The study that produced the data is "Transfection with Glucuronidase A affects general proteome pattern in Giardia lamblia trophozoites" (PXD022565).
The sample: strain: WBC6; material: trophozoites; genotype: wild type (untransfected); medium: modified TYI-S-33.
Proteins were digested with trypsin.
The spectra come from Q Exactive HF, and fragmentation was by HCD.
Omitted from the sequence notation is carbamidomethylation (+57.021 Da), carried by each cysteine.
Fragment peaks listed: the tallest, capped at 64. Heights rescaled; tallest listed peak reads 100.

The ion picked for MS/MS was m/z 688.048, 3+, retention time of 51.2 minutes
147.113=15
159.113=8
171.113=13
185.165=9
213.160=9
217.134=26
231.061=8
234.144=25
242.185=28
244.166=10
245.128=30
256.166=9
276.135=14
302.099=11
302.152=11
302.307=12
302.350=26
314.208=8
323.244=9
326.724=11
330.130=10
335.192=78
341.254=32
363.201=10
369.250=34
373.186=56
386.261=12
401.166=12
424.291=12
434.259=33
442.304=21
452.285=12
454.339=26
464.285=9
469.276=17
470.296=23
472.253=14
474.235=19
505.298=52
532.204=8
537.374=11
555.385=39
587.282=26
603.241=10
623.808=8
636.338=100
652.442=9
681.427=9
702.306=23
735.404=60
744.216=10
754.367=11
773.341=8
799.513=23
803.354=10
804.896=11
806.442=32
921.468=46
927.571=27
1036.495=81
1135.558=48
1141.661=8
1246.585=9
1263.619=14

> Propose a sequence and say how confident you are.
LKVLTPFQVDDAVMAVTSK (0.99)

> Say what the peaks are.
147.113	y1
171.113	int(AV)
185.165	int(VL-CO)
213.160	int(VL)
217.134	int(PF-CO)
231.061	int(DD)
234.144	y2
242.185	b2
245.128	int(PF)
276.135	int(FQ)
302.099	int(DDA)
302.152	int(AVM)
314.208	int(VLT)
323.244	b3-H2O
326.724	b6²⁺
330.130	int(VDD)
335.192	y3
341.254	b3
373.186	int(PFQ)
401.166	int(VDDA)
434.259	y4
442.304	int(KVLT)
454.339	b4
464.285	b8²⁺
472.253	int(PFQV)
474.235	int(TPFQ)
505.298	y5
537.374	b5-H2O
555.385	b5
587.282	int(PFQVD)
623.808	y12-NH3²⁺
636.338	y6
652.442	b6
702.306	int(PFQVDD)
735.404	y7
754.367	y14²⁺
799.513	b7
804.896	y15²⁺
806.442	y8
921.468	y9
927.571	b8
1036.495	y10
1135.558	y11
1141.661	b10
1246.585	y12-NH3
1263.619	y12